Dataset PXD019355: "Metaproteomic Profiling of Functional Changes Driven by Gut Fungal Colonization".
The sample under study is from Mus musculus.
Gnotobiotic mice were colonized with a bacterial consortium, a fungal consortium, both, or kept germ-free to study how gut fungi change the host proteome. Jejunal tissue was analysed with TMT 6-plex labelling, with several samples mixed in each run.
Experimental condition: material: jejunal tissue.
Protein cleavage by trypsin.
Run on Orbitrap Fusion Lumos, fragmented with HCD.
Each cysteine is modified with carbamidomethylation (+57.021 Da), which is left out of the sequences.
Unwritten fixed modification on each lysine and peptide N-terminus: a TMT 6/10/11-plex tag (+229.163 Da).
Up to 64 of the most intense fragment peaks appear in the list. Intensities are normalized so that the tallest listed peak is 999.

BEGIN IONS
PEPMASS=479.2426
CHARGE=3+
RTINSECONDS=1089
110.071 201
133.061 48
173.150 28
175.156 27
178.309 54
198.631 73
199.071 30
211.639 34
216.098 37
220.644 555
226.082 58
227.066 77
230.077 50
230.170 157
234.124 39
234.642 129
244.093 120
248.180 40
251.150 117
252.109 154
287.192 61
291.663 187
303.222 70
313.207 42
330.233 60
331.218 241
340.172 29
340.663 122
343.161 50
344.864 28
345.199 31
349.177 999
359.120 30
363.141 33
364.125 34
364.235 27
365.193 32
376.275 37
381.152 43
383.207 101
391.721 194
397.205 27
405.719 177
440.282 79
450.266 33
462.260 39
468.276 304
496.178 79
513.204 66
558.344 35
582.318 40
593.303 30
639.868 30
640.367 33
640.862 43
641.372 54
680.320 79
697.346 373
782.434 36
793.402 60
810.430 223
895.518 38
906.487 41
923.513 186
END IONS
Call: THNDIIHNEN
Probability: 99%
Not ruled out: -
Explained intensity: 72%
Protein match: Ezrin (Ezr, P26040)
Species: Mus musculus
Termini: one end was not made by the enzyme
Order not shown by the fragments: H7-E9
Ion assignments:
| m/z | ion |
|---|---|
| 349.18 | b4 2+ |
| 697.35 | b4 |
| 468.28 | b2 |
| 331.22 | b1 |
| 810.43 | b5 |
| 110.07 | H immonium |
| 291.66 | b3 2+ |
| 923.51 | b6 |
| 405.72 | b5 2+ |
| 230.17 | cleaved tag |
| 252.11 | int HN |
| 234.64 | b2 2+ |
| 340.66 | b4-NH3 2+ |
| 244.09 | y2-H2O |
| 251.15 | int IH |
| 440.28 | a2 |
| 680.32 | b4-NH3 |
| 496.18 | y4-NH3 |
| 303.22 | a1 |
| 513.20 | y4 |
| 793.40 | b5-NH3 |
| 230.08 | int ND |
| 343.16 | int NDI |
| 133.06 | y1 |
| 381.15 | int HNE |
| 906.49 | b6-NH3 |
| 582.32 | b3 |
| 462.26 | b6 2+ |
| 895.52 | a6 |
| 782.43 | a5 |
| 363.14 | int HNE-H2O |
| 450.27 | b2-H2O |
| 365.19 | int IHN |
| 359.12 | y3-NH3 |
| 340.17 | b4-H2O 2+ |
| 397.21 | b5-NH3 2+ |
| 364.24 | int IIH |